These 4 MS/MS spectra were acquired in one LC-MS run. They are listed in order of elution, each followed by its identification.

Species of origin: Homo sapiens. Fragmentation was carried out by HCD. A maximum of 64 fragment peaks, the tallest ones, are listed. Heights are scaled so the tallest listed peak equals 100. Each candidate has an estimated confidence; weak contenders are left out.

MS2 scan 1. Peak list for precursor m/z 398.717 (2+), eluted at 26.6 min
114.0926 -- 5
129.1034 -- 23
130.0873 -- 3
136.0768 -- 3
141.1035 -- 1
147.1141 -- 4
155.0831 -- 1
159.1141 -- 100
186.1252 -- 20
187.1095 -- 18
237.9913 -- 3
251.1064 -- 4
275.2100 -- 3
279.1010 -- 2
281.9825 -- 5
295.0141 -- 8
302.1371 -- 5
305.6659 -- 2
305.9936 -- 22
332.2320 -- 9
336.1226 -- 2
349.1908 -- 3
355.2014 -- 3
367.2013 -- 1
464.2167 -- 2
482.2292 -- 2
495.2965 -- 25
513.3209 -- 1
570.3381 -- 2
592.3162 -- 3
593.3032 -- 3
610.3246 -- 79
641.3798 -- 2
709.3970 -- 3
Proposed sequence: SVN[+0.9840]YGKK, probability 0.99
Fragment matches:
114.0926 -- 5 "unknown"
129.1034 -- 23 "y(1)-18"
130.0873 -- 3 "y(1)-17"
136.0768 -- 3 "Imm-Y"
141.1035 -- 1 "unknown"
147.1141 -- 4 "y(1)"
155.0831 -- 1 "unknown"
159.1141 -- 100 "a(2)"
186.1252 -- 20 "internal GK"
187.1095 -- 18 "b(2)"
237.9913 -- 3 "unknown"
251.1064 -- 4 "internal N[+0.9840]Y-28"
275.2100 -- 3 "y(2)"
279.1010 -- 2 "internal N[+0.9840]Y"
281.9825 -- 5 "unknown"
295.0141 -- 8 "unknown"
302.1371 -- 5 "b(3)"
305.6659 -- 2 "y(5)^2"
305.9936 -- 22 "unknown"
332.2320 -- 9 "y(3)"
336.1226 -- 2 "internal N[+0.9840]YG"
349.1908 -- 3 "internal YGK"
355.2014 -- 3 "y(6)^2"
367.2013 -- 1 "unknown"
464.2167 -- 2 "internal N[+0.9840]YGK"
482.2292 -- 2 "unknown"
495.2965 -- 25 "y(4)"
513.3209 -- 1 "unknown"
570.3381 -- 2 "unknown"
592.3162 -- 3 "unknown"
593.3032 -- 3 "y(5)-17"
610.3246 -- 79 "y(5)"
641.3798 -- 2 "unknown"
709.3970 -- 3 "y(6)"

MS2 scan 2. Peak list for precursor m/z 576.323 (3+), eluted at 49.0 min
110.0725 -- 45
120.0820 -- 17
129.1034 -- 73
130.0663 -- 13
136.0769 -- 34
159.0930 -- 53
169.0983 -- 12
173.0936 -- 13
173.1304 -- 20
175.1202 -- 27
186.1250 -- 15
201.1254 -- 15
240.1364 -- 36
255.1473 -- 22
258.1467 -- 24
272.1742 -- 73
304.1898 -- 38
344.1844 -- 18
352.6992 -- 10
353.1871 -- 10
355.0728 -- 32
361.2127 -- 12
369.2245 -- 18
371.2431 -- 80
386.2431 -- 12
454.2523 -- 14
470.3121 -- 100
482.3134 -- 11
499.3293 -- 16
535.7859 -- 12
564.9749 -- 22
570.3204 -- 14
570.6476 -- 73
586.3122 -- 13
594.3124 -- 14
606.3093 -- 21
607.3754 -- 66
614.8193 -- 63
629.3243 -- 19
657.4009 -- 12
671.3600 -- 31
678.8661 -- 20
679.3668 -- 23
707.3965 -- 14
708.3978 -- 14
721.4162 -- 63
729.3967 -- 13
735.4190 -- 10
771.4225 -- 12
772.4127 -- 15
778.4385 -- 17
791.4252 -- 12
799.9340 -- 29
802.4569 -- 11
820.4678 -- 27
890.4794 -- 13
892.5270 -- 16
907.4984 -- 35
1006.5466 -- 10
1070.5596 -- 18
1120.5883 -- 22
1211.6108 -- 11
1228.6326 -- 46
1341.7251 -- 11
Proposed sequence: KGSLIGTYWNHVVPR, probability 0.99
Fragment matches:
110.0725 -- 45 "Imm-H"
120.0820 -- 17 "unknown"
129.1034 -- 73 "unknown"
130.0663 -- 13 "unknown"
136.0769 -- 34 "Imm-Y"
159.0930 -- 53 "Imm-W"
169.0983 -- 12 "b(2)-17"
173.0936 -- 13 "unknown"
173.1304 -- 20 "internal SL-28"
175.1202 -- 27 "y(1)"
186.1250 -- 15 "b(2)"
201.1254 -- 15 "internal SL"
240.1364 -- 36 "internal GSL-18"
255.1473 -- 22 "b(3)-18"
258.1467 -- 24 "internal GSL"
272.1742 -- 73 "y(2)"
304.1898 -- 38 "y(5)^2"
344.1844 -- 18 "unknown"
352.6992 -- 10 "y(6)-17^2"
353.1871 -- 10 "unknown"
355.0728 -- 32 "unknown"
361.2127 -- 12 "y(6)^2"
369.2245 -- 18 "unknown"
371.2431 -- 80 "y(3)"
386.2431 -- 12 "b(4)"
454.2523 -- 14 "y(7)^2"
470.3121 -- 100 "y(4)"
482.3134 -- 11 "unknown"
499.3293 -- 16 "b(5)"
535.7859 -- 12 "y(8)^2"
564.9749 -- 22 "unknown"
570.3204 -- 14 "prec-18^3"
570.6476 -- 73 "prec-17^3"
586.3122 -- 13 "y(9)^2"
594.3124 -- 14 "unknown"
606.3093 -- 21 "y(10)-17^2"
607.3754 -- 66 "y(5)"
614.8193 -- 63 "y(10)^2"
629.3243 -- 19 "b(11)^2"
657.4009 -- 12 "b(7)"
671.3600 -- 31 "y(11)^2"
678.8661 -- 20 "b(12)^2"
679.3668 -- 23 "b(12)^2 isotope"
707.3965 -- 14 "unknown"
708.3978 -- 14 "unknown"
721.4162 -- 63 "y(6)"
729.3967 -- 13 "unknown"
735.4190 -- 10 "unknown"
771.4225 -- 12 "y(13)^2"
772.4127 -- 15 "unknown"
778.4385 -- 17 "unknown"
791.4252 -- 12 "y(14)-17^2"
799.9340 -- 29 "y(14)^2"
802.4569 -- 11 "b(8)-18"
820.4678 -- 27 "b(8)"
890.4794 -- 13 "y(7)-17"
892.5270 -- 16 "unknown"
907.4984 -- 35 "y(7)"
1006.5466 -- 10 "b(9)"
1070.5596 -- 18 "y(8)"
1120.5883 -- 22 "b(10)"
1211.6108 -- 11 "y(10)-17"
1228.6326 -- 46 "y(10)"
1341.7251 -- 11 "y(11)"

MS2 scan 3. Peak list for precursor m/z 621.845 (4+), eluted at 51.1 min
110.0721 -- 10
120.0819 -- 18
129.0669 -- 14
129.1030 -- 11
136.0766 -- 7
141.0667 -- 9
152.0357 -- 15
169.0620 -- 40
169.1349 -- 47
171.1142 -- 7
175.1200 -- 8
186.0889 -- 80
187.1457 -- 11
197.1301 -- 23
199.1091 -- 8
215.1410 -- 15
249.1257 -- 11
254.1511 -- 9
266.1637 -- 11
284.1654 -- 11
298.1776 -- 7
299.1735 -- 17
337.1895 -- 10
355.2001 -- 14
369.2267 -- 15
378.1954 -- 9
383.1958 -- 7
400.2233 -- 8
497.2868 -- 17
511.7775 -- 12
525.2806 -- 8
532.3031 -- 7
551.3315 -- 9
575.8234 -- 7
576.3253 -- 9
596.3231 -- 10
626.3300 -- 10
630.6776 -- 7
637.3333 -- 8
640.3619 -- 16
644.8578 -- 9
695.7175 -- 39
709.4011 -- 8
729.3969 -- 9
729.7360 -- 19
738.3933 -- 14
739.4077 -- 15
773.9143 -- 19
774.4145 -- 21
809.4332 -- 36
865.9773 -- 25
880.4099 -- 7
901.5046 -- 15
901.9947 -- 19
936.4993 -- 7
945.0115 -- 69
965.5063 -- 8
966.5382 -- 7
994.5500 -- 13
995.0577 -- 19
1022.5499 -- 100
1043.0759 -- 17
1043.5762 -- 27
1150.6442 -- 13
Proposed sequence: GQLTPVSALAASTHKPWLEQPPR, probability 0.99
Fragment matches:
110.0721 -- 10 "Imm-H"
120.0819 -- 18 "unknown"
129.0669 -- 14 "unknown"
129.1030 -- 11 "unknown"
136.0766 -- 7 "unknown"
141.0667 -- 9 "unknown"
152.0357 -- 15 "unknown"
169.0620 -- 40 "b(2)-17"
169.1349 -- 47 "internal PV-28"
171.1142 -- 7 "internal TP-28"
175.1200 -- 8 "y(1)"
186.0889 -- 80 "b(2)"
187.1457 -- 11 "internal LT-28"
197.1301 -- 23 "internal PV"
199.1091 -- 8 "internal TP"
215.1410 -- 15 "internal LT"
249.1257 -- 11 "unknown"
254.1511 -- 9 "unknown"
266.1637 -- 11 "internal HK"
284.1654 -- 11 "unknown"
298.1776 -- 7 "internal TPV"
299.1735 -- 17 "b(3)"
337.1895 -- 10 "unknown"
355.2001 -- 14 "internal PVSA"
369.2267 -- 15 "y(3)"
378.1954 -- 9 "unknown"
383.1958 -- 7 "b(4)-17"
400.2233 -- 8 "b(4)"
497.2868 -- 17 "y(4)"
511.7775 -- 12 "y(8)^2"
525.2806 -- 8 "unknown"
532.3031 -- 7 "unknown"
551.3315 -- 9 "unknown"
575.8234 -- 7 "y(9)^2"
576.3253 -- 9 "y(9)^2 isotope"
596.3231 -- 10 "unknown"
626.3300 -- 10 "y(5)"
630.6776 -- 7 "unknown"
637.3333 -- 8 "unknown"
640.3619 -- 16 "unknown"
644.8578 -- 9 "unknown"
695.7175 -- 39 "y(19)^3"
709.4011 -- 8 "unknown"
729.3969 -- 9 "y(20)^3"
729.7360 -- 19 "y(20)^3 isotope"
738.3933 -- 14 "y(12)^2"
739.4077 -- 15 "y(6)"
773.9143 -- 19 "y(13)^2"
774.4145 -- 21 "y(13)^2 isotope"
809.4332 -- 36 "y(14)^2"
865.9773 -- 25 "y(15)^2"
880.4099 -- 7 "unknown"
901.5046 -- 15 "unknown"
901.9947 -- 19 "unknown"
936.4993 -- 7 "y(17)-17^2"
945.0115 -- 69 "y(17)^2"
965.5063 -- 8 "unknown"
966.5382 -- 7 "unknown"
994.5500 -- 13 "unknown"
995.0577 -- 19 "unknown"
1022.5499 -- 100 "y(8)"
1043.0759 -- 17 "y(19)^2"
1043.5762 -- 27 "y(19)^2 isotope"
1150.6442 -- 13 "y(9)"

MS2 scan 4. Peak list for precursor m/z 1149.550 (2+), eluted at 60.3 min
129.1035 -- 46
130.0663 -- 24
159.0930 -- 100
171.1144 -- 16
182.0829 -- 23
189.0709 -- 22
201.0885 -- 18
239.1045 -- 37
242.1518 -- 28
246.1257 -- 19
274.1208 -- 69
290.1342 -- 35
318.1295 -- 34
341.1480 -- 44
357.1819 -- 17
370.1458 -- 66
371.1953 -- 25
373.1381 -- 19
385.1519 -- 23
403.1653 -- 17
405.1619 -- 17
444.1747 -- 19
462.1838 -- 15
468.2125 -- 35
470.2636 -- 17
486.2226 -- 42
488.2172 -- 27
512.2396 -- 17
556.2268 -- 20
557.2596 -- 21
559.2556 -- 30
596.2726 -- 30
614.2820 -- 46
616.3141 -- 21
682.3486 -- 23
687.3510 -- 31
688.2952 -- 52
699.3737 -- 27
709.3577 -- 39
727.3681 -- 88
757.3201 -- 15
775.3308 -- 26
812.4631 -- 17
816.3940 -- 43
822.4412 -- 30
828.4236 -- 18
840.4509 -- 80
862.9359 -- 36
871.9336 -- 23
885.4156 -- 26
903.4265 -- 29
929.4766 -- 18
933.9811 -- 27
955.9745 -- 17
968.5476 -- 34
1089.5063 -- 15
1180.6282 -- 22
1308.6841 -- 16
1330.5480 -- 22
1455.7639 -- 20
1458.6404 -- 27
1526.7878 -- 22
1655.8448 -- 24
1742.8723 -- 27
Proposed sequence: LGAEDAGLLKPDQFAESWMGY, probability 0.99
Fragment matches:
129.1035 -- 46 "unknown"
130.0663 -- 24 "unknown"
159.0930 -- 100 "Imm-W"
171.1144 -- 16 "b(2)"
182.0829 -- 23 "y(1)"
189.0709 -- 22 "internal MG"
201.0885 -- 18 "internal AE"
239.1045 -- 37 "y(2)"
242.1518 -- 28 "b(3)"
246.1257 -- 19 "internal SW-28"
274.1208 -- 69 "internal SW"
290.1342 -- 35 "internal WM-28"
318.1295 -- 34 "internal WM"
341.1480 -- 44 "internal PDQ"
357.1819 -- 17 "internal DAGL"
370.1458 -- 66 "y(3)"
371.1953 -- 25 "b(4)"
373.1381 -- 19 "internal GAED"
385.1519 -- 23 "internal ESW-18"
403.1653 -- 17 "internal ESW"
405.1619 -- 17 "internal SWM"
444.1747 -- 19 "unknown"
462.1838 -- 15 "internal SWMG"
468.2125 -- 35 "b(5)-18"
470.2636 -- 17 "unknown"
486.2226 -- 42 "b(5)"
488.2172 -- 27 "internal PDQF"
512.2396 -- 17 "unknown"
556.2268 -- 20 "y(4)"
557.2596 -- 21 "b(6)"
559.2556 -- 30 "internal PDQFA"
596.2726 -- 30 "b(7)-18"
614.2820 -- 46 "b(7)"
616.3141 -- 21 "unknown"
682.3486 -- 23 "unknown"
687.3510 -- 31 "unknown"
688.2952 -- 52 "internal PDQFAE"
699.3737 -- 27 "a(8)"
709.3577 -- 39 "b(8)-18"
727.3681 -- 88 "b(8)"
757.3201 -- 15 "unknown"
775.3308 -- 26 "unknown"
812.4631 -- 17 "unknown"
816.3940 -- 43 "unknown"
822.4412 -- 30 "b(9)-18"
828.4236 -- 18 "b(16)^2"
840.4509 -- 80 "b(9)"
862.9359 -- 36 "b(17)-18^2"
871.9336 -- 23 "b(17)^2"
885.4156 -- 26 "unknown"
903.4265 -- 29 "unknown"
929.4766 -- 18 "unknown"
933.9811 -- 27 "unknown"
955.9745 -- 17 "b(18)-18^2"
968.5476 -- 34 "b(10)"
1089.5063 -- 15 "unknown"
1180.6282 -- 22 "b(12)"
1308.6841 -- 16 "b(13)"
1330.5480 -- 22 "y(11)"
1455.7639 -- 20 "b(14)"
1458.6404 -- 27 "y(12)"
1526.7878 -- 22 "b(15)"
1655.8448 -- 24 "b(16)"
1742.8723 -- 27 "b(17)"